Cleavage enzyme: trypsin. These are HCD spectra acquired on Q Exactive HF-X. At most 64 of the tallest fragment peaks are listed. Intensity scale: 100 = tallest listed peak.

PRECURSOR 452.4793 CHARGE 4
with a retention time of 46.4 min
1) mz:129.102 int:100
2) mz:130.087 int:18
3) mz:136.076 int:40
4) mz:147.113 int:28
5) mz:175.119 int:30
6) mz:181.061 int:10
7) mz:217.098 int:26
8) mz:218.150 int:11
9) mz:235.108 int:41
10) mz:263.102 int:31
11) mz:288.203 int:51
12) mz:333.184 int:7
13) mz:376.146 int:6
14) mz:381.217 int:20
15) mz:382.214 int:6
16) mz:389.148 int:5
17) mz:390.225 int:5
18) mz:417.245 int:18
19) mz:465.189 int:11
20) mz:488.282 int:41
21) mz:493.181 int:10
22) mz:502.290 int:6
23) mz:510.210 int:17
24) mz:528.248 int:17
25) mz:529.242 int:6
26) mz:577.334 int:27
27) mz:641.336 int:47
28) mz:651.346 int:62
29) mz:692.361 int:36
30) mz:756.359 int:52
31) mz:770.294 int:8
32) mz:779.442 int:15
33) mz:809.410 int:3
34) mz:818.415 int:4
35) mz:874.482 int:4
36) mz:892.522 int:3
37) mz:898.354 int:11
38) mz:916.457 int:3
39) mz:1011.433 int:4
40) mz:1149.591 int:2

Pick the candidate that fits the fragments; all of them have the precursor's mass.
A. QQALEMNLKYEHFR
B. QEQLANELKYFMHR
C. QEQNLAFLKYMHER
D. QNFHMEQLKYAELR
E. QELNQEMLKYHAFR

Answer: D
The number of matched b and y ions is 1 for A, 1 for B, 1 for C, 8 for D and 1 for E.

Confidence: almost certain
Explained peaks: immonium Y at 136.08, y1 at 175.12, y2 at 288.20, y6-H2O++ at 381.22, int MEQ at 389.15, y6++ at 390.23, y3 at 417.25, y4 at 488.28, b4-NH3 at 510.21, y5 at 651.35, b6-NH3 at 770.29, y6 at 779.44, y7 at 892.52, b7-NH3 at 898.35, b8-NH3 at 1011.43